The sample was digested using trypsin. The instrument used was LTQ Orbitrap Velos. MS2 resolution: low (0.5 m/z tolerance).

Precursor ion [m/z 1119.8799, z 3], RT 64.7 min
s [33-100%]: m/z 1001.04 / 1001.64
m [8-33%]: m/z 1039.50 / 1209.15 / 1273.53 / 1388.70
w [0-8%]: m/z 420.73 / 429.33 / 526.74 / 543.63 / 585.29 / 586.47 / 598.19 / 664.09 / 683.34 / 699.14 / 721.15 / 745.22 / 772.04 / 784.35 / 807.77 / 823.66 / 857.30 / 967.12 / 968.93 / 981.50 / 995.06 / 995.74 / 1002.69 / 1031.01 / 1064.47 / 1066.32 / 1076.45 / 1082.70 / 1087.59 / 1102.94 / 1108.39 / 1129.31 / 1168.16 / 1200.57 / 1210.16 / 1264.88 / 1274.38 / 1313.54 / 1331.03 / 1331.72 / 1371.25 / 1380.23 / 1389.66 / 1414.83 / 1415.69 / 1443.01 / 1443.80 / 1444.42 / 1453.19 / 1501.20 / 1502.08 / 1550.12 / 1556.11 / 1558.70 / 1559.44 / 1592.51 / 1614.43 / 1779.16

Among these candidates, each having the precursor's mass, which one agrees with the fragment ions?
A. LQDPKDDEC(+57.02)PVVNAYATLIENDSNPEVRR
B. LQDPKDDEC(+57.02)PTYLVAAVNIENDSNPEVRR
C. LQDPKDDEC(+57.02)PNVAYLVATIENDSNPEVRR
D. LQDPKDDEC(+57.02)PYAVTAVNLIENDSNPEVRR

Final answer: A, LQDPKDDEC(+57.02)PVVNAYATLIENDSNPEVRR.

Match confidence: near certain
Assigned peaks: 857.30: y7, 429.33: y7^2, 772.04: y13^2, 981.50: y17^2, 1031.01: y18^2, 1129.31: y20^2, 1209.15: y21^2, 1273.53: y22^2, 1331.03: y23^2, 1388.70: y24^2, 968.93: y25^3, 1501.20: y26^2, 1001.64: y26^3, 1558.70: y27^2, 1039.50: y27^3, 1592.51: b28^2, 1443.80: y25-18^2